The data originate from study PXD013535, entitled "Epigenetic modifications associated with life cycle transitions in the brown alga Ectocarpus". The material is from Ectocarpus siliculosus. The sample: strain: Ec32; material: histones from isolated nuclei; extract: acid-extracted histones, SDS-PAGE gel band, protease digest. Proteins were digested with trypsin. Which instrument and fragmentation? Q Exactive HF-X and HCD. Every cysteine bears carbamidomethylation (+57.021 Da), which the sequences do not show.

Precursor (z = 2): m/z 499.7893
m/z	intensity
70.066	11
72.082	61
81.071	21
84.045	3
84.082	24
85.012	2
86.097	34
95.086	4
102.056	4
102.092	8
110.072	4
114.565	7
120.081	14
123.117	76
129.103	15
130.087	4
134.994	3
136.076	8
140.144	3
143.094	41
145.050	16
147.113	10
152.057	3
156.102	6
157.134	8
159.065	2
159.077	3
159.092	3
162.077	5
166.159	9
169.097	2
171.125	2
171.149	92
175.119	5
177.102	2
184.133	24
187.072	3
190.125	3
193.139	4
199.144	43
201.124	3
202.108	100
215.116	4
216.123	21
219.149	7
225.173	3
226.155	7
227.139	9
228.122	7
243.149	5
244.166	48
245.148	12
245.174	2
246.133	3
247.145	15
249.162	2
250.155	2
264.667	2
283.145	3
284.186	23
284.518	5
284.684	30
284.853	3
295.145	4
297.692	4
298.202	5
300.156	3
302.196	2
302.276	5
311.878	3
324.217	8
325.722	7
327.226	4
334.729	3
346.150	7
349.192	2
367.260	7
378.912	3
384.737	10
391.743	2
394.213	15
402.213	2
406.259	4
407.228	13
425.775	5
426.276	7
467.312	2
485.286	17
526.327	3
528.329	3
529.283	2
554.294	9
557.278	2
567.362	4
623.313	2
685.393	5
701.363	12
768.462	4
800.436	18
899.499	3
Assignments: 70.066 [Imm-P]; 72.082 [Imm-V]; 84.082 [Imm-K-NH3]; 120.081 [Imm-F]; 129.103 [y1-H2O]; 130.087 [y1-NH3]; 136.076 [Imm-Y]; 147.113 [y1]; 171.149 [a2]; 199.144 [b2]; 226.155 [y2-H2O]; 227.139 [y2-NH3]; 244.166 [y2]; 394.213 [VFF internal]; 407.228 [y3]; 554.294 [y4]; 557.278 [VFFY internal]; 701.363 [y5]; 800.436 [y6]; 899.499 [y7]
Proposed peptide: VVVFFYPK, confident
PTMs: none
Chemical formula: C53H75N9O10
Calculated monoisotopic mass: 997.5637 Da
Error: +0.4 ppm
Share of listed intensity explained: 37%
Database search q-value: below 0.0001
Measured neutral mass: 997.564 Da
Residues whose order the peaks leave open: none